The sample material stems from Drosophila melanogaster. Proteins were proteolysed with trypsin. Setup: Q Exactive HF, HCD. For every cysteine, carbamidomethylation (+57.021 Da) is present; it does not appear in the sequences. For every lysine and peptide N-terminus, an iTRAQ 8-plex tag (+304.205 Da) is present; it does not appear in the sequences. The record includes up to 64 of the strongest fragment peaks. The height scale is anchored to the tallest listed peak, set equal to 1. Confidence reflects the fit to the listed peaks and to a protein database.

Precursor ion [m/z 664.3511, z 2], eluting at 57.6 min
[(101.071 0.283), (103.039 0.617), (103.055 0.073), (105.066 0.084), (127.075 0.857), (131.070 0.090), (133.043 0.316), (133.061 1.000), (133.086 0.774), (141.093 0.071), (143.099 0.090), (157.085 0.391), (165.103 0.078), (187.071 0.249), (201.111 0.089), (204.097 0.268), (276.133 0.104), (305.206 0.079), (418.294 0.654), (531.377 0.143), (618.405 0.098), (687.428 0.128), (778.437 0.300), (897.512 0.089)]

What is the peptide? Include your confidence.
#1 ILSCFQAAN (almost certain)

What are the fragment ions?
101.071 is imm(Q), 133.043 is imm(C(cam)), 133.061 is y(1), 187.071 is y(2)-17, 204.097 is y(2), 418.294 is b(1), 531.377 is b(2), 618.405 is b(3), 778.437 is b(4)